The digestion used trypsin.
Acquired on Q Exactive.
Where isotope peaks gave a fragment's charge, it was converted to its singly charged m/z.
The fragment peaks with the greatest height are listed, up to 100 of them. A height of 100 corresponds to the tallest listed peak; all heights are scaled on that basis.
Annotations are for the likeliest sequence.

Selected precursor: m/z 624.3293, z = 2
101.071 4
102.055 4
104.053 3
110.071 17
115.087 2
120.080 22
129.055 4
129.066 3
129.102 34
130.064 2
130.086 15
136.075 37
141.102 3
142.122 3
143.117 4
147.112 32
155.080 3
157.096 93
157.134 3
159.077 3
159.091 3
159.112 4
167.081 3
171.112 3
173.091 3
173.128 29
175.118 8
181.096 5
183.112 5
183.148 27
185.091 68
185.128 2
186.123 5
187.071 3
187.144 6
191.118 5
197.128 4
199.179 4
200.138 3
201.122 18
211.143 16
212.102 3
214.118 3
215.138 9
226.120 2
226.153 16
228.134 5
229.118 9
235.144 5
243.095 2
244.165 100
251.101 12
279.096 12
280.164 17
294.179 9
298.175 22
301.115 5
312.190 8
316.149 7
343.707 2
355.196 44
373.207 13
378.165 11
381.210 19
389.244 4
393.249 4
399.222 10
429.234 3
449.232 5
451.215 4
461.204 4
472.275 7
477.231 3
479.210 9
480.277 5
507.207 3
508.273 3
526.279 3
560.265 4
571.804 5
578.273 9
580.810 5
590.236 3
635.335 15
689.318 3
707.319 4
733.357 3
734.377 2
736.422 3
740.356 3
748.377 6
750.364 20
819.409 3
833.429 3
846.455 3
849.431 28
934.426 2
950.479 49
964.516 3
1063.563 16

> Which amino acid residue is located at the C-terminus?
K, lysine.

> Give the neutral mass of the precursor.
Subtract 1.00728 from the m/z and multiply the result by 2: 1246.644 Da.

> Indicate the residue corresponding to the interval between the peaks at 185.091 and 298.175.
Difference 113.084, in line with leucine or isoleucine (L/I) (residue mass 113.084).

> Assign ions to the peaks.
y1 +K (147.11), y2 +P (244.17), y3 +E (373.21), y4 +V (472.28), y5 +Y (635.34), y6 +D (750.36), y7 +V (849.43), y8 +T (950.48), y9 +L (1063.56), y10 2+ +P (580.81), b2 +SP (185.09), b3 +L (298.18), b4 +T (399.22), y1-H2O (129.10), y1-NH3 (130.09), y2-H2O (226.15), y3-H2O (355.20), y10-H2O 2+ (571.80), b2-H2O (167.08), b3-H2O (280.16), b4-H2O (381.21), b5-H2O (480.28), a2 (157.10), internal-TV-CO (173.13), internal-TV-H2O (183.11), internal-PL-CO (183.15), internal-LT-CO (187.14), internal-LT-H2O (197.13), internal-TV (201.12), internal-PL (211.14), internal-LT (215.14), internal-VE (229.12), internal-DY-CO (251.10), internal-DY (279.10), internal-PLT-H2O (294.18), internal-PLT (312.19), internal-TVD (316.15), internal-VDY (378.17), internal-LTVD (429.23), internal-VDYV (477.23), internal-TVDY (479.21), internal-DYVE (507.21), Imm-E (102.06), Imm-Y (136.08)

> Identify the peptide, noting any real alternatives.
SPLTVDYVEPK, 99%